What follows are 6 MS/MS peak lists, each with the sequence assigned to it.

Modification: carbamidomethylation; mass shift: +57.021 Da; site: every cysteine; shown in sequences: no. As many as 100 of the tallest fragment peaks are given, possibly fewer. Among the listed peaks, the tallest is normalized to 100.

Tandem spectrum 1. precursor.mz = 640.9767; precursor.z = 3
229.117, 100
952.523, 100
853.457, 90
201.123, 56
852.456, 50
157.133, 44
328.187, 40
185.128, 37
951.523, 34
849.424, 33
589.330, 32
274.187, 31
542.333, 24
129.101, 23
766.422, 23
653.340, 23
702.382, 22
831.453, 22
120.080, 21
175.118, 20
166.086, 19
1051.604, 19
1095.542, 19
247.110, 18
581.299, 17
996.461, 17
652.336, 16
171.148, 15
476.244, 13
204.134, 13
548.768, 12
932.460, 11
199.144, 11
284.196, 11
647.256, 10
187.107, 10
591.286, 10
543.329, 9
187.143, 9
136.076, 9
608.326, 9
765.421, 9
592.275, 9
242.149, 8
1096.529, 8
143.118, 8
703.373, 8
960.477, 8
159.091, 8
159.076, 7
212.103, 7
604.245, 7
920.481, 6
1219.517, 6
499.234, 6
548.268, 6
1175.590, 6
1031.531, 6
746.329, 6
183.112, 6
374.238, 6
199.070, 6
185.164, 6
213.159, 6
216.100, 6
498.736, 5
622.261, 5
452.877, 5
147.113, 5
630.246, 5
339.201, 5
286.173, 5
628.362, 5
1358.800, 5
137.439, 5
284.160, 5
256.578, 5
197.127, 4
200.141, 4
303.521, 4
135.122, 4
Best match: ASDTSNAVNTEEILSDVR
How sure: probable
Could also be: -
Calculated monoisotopic mass: 1919.9072 Da; Matched intensity: 11%; Organism: Caenorhabditis elegans; Order not shown by the fragments: A1-S2, D3-A7, N9-E11, E12-I13, S15-D16
Annotated peaks: y1+ at 175.118 | y2+ at 274.187 | y4+ at 476.244 | y5+ at 589.330 | y7+ at 831.453 | y10+ at 1175.590 | b2+ at 159.076 | b7+ at 647.256 | b8+ at 746.329

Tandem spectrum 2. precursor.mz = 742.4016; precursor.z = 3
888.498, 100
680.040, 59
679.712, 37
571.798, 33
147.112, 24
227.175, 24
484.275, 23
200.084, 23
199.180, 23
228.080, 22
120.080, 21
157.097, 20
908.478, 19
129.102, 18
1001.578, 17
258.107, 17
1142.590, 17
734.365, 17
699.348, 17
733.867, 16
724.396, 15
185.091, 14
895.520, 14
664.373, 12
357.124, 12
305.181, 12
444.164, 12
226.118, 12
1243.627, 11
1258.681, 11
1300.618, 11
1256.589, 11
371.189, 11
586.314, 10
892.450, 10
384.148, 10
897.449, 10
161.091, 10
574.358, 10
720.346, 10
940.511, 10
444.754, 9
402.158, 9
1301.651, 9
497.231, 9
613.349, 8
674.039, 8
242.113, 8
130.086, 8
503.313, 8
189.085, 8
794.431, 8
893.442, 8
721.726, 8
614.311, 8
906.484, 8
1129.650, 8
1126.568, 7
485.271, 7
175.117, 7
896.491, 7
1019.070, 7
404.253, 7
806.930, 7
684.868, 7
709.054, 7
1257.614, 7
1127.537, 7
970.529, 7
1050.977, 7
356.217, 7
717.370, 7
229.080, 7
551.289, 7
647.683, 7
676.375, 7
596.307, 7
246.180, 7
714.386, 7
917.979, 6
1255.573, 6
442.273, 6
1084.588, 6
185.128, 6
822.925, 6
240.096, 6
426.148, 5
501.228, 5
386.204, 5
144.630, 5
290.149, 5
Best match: TSPQSIKDLLPHNTVSNFVK
How sure: probable
Could also be: -
Calculated monoisotopic mass: 2224.1852 Da; Matched intensity: 19%; Organism: Caenorhabditis elegans; Order not shown by the fragments: T1-S2, P3-S5, K7-L10, P11-H12, T14-F18
Annotated peaks: y1+ at 147.112 | y2+ at 246.180 | y7+ at 794.431 | y8+ at 908.478 | y10+ at 1142.590 | y10++ at 571.798 | b2+ at 189.085 | b5+ at 501.228 | b6+ at 614.311 | y1-H2O+ at 129.102 | y1-NH3+ at 130.086 | b6-H2O+ at 596.307 | b7-H2O+ at 724.396 | a2+ at 161.091 | a6+ at 586.314 | imm(F) at 120.080

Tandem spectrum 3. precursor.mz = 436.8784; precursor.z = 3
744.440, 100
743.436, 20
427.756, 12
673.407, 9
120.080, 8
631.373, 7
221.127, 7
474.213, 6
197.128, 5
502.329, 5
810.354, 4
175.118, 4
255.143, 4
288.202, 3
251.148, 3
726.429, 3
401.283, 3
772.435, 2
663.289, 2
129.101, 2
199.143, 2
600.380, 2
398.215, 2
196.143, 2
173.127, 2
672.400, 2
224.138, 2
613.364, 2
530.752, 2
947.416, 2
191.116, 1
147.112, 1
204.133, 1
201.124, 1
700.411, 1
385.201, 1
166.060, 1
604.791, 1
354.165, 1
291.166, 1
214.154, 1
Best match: TFLHFDEQSGK
How sure: probable
Could also be: -
Calculated monoisotopic mass: 1307.6146 Da; Matched intensity: 15%; Organism: Caenorhabditis elegans; Order not shown by the fragments: T1-F2, D6-Q8
Annotated peaks: y1+ at 147.112 | y2+ at 204.133 | y3+ at 291.166 | y6+ at 663.289 | y7+ at 810.354 | y8+ at 947.416 | y8++ at 474.213 | y9++ at 530.752 | y1-H2O+ at 129.101 | a2+ at 221.127 | imm(F) at 120.080

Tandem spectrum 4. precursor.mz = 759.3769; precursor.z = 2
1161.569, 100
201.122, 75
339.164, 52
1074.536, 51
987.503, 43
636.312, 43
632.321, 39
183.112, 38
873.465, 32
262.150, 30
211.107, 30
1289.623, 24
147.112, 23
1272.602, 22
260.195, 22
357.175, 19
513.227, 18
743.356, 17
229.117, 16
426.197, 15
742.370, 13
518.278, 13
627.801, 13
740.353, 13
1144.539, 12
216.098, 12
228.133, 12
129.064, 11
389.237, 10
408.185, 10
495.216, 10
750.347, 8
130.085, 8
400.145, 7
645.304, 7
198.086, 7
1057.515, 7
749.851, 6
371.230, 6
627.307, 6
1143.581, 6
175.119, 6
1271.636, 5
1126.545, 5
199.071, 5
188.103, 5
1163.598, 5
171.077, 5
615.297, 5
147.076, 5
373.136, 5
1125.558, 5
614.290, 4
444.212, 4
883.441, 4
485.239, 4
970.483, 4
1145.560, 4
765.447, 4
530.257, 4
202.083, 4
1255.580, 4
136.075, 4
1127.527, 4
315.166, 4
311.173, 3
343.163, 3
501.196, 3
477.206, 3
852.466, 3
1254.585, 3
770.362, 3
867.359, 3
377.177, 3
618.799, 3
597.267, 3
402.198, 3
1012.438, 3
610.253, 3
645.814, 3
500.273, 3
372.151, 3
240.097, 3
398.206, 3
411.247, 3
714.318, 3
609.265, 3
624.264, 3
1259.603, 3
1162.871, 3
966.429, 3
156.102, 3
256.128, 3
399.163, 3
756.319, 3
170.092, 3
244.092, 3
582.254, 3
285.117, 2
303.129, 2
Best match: EVQSSNLQNEELK
How sure: secure
Could also be: -
Calculated monoisotopic mass: 1516.7369 Da; Matched intensity: 71%; Organism: Caenorhabditis elegans; Order not shown by the fragments: E1-V2, L7-Q8
Annotated peaks: y1+ at 147.112 | y2+ at 260.195 | y3+ at 389.237 | y4+ at 518.278 | y5+ at 632.321 | y7+ at 873.465 | y8+ at 987.503 | y9+ at 1074.536 | y10+ at 1161.569 | y11+ at 1289.623 | b2+ at 229.117 | b3+ at 357.175 | y1-NH3+ at 130.085 | y3-H2O+ at 371.230 | y4-H2O+ at 500.273 | y5-NH3+ at 615.297 | y6-H2O+ at 742.370 | y6-NH3+ at 743.356 | y8-NH3+ at 970.483 | y9-NH3+ at 1057.515 | y10-NH3+ at 1144.539 | y11-NH3+ at 1272.602 | y11-H2O++ at 636.312 | b2-H2O+ at 211.107 | b3-H2O+ at 339.164 | b4-H2O+ at 426.197 | b5-H2O+ at 513.227 | b7-H2O+ at 740.353 | a2+ at 201.122 | QS-CO internal at 188.103 | QS-H2O internal at 198.086 | SN internal at 202.083 | QS internal at 216.098 | VQ internal at 228.133 | NE internal at 244.092 | QSS-H2O internal at 285.117 | QSS internal at 303.129 | VQS internal at 315.166 | QNE internal at 372.151 | VQSS internal at 402.198

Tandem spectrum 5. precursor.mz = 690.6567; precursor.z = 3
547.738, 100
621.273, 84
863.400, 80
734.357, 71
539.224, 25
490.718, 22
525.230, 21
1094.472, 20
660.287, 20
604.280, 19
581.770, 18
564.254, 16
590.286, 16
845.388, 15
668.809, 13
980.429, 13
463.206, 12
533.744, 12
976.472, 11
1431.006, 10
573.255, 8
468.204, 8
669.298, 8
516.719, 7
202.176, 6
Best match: TGVHHYNGNNIELGTACGR
How sure: probable
Could also be: -
Calculated monoisotopic mass: 2068.9497 Da; Matched intensity: 78%; Organism: Caenorhabditis elegans; Order not shown by the fragments: T1-N9, A16-R19
Annotated peaks: y4+ at 463.206 | y5+ at 564.254 | y6+ at 621.273 | y7+ at 734.357 | y8+ at 863.400 | b9+ at 980.429 | b9++ at 490.718 | b10+ at 1094.472 | b10++ at 547.738 | b11++ at 604.280 | y8-H2O+ at 845.388 | b10-NH3++ at 539.224 | b12-NH3++ at 660.287

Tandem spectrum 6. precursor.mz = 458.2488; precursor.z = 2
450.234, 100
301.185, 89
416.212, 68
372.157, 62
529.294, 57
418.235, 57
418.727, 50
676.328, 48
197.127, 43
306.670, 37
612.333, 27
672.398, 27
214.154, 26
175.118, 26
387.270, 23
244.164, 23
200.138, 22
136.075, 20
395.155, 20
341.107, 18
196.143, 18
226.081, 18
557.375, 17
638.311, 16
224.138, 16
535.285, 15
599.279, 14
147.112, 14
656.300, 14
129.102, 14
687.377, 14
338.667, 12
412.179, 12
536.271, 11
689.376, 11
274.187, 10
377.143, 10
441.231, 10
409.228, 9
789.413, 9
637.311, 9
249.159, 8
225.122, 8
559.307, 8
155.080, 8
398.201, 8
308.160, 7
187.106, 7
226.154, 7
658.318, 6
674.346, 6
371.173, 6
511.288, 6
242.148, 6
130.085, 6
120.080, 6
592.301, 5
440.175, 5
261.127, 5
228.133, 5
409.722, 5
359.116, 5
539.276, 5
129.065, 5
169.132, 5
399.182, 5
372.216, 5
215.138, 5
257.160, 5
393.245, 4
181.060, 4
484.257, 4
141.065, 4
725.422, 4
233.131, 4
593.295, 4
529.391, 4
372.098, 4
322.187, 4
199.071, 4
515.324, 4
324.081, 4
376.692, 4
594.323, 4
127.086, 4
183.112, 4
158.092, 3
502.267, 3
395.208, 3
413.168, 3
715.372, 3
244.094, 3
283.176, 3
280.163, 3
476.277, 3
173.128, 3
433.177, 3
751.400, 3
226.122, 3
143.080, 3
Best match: ENDVALVR
How sure: probable
Could also be: -
Calculated monoisotopic mass: 914.4821 Da; Matched intensity: 12%; Organism: Caenorhabditis elegans; Order not shown by the fragments: E1-N2, V4-A5
Annotated peaks: y1+ at 175.118 | y2+ at 274.187 | y3+ at 387.270 | y5+ at 557.375 | y6+ at 672.398 | b2+ at 244.094 | b3+ at 359.116 | y1-NH3+ at 158.092 | y2-NH3+ at 257.160 | b2-H2O+ at 226.081 | b3-H2O+ at 341.107 | b4-H2O+ at 440.175

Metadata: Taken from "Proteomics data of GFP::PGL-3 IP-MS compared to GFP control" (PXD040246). The sample analysed here came from Caenorhabditis elegans. Recorded for this sample: material: embryos; treatment: heat stress (26 °C); extract: GFP-Trap immunoprecipitation. The protease used was trypsin. For these measurements the instrument was Orbitrap Exploris 480 and fragmentation was done by HCD.